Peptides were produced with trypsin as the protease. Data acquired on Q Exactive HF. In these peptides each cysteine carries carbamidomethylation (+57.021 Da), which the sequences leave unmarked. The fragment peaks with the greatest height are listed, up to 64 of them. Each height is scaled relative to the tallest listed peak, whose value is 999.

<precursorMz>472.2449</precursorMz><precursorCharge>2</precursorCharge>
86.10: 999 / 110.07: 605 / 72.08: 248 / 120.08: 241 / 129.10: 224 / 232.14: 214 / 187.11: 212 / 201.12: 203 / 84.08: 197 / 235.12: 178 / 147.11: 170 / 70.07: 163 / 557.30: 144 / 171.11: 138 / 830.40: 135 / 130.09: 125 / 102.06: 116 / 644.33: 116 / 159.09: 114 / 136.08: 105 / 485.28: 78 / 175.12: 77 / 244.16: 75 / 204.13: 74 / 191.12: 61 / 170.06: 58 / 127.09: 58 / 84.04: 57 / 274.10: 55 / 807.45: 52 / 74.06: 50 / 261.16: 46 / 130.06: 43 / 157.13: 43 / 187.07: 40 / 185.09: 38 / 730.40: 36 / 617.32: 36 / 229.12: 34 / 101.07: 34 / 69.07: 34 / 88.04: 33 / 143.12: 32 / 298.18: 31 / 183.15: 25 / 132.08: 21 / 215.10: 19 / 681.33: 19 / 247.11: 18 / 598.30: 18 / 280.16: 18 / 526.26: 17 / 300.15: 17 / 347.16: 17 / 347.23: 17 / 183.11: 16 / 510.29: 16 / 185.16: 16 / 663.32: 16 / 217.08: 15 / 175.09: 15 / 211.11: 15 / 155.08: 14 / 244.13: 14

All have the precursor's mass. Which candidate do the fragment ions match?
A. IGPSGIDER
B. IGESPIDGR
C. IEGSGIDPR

Best fit: B
How many b and y ions match? 3 for A, 8 for B and 5 for C.

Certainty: firm
Interpreted peaks:
86.10: imm(L/I)
232.14: y2
70.07: imm(P)
557.30: y5
171.11: b2
830.40: y8
102.06: imm(E)
644.33: y6
175.12: y1
84.04: imm(E-18)
274.10: internal GES
88.04: imm(D)
143.12: a2
298.18: internal SPI
280.16: internal SPI-18
300.15: b3
347.16: y3